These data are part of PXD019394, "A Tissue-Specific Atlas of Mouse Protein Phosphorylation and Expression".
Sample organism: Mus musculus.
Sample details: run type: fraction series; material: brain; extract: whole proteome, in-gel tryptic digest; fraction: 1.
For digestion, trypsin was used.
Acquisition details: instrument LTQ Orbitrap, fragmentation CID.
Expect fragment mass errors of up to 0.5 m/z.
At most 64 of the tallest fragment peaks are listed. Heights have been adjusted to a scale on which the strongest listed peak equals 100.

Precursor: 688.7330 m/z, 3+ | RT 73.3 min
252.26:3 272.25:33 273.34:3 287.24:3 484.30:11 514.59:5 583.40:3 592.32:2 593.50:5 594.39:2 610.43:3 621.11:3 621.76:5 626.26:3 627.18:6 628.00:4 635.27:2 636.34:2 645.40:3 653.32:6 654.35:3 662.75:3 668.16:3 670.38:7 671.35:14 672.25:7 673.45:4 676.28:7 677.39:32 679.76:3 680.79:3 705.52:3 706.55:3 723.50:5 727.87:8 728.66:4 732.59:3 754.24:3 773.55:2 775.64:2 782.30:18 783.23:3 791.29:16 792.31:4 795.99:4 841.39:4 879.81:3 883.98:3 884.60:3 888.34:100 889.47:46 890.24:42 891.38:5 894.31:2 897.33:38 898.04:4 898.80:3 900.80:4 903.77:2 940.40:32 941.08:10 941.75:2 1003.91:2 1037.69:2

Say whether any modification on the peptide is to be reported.
Negative.

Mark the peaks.
y2 +PR 272.25, y4 +PD 484.30, y5 +V 583.40, y12^2 671.35, y13^2 +L 727.87, y17^2 940.40, b3 +GQT 287.24, b6 +PLI 610.43, b7 +L 723.50, b10 +SVK 1037.69, b15^2 791.29, b17^2 +PD 897.33, b7-H2O 705.52, b15-H2O^2 782.30, b17-H2O^2 888.34

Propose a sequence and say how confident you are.
  GQTPLILSVKPSFLVPDPR, firm

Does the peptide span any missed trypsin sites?
Zero.